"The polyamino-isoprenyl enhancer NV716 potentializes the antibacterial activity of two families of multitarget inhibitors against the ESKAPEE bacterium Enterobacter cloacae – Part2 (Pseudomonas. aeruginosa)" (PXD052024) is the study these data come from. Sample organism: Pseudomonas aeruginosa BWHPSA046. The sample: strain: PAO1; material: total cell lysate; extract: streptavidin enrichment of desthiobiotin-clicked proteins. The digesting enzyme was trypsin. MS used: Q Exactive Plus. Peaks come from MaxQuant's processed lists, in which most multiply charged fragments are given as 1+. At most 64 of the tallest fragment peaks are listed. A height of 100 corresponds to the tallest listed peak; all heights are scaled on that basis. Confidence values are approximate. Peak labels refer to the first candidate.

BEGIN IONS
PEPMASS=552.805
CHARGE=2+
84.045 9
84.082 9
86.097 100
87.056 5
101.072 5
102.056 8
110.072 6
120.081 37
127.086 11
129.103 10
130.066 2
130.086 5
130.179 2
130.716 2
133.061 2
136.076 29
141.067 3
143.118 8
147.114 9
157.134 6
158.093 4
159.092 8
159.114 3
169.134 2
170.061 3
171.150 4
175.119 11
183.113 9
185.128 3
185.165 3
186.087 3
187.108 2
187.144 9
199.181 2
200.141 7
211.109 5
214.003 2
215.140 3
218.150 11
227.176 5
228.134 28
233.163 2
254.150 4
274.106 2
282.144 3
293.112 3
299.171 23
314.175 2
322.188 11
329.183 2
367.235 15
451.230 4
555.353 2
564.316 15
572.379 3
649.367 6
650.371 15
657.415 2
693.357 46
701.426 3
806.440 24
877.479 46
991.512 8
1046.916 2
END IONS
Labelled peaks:
y1+ 175.12
y2+ 322.19
y3+ 451.23
y4+ 564.32
y5+ 693.36
y6+ 806.44
y7+ 877.48
y8+ 991.51
b2+ 228.13
b3+ 299.17
y1-NH3+ 158.09
b2-NH3+ 211.11
b3-NH3+ 282.14
a2+ 200.14
int(AI-CO) 157.13
int(AI) 185.13
int(NA) 186.09
immonium E-H2O 84.05
immonium L/I 86.10
immonium N 87.06
immonium E 102.06
immonium F 120.08
Match: LNAIELEFR 0.99
Calculated monoisotopic mass: 1103.5975 Da; Intensity explained: 64%; Bonds covered: 8 of 8; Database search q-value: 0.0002; Neutral mass: 1103.595 Da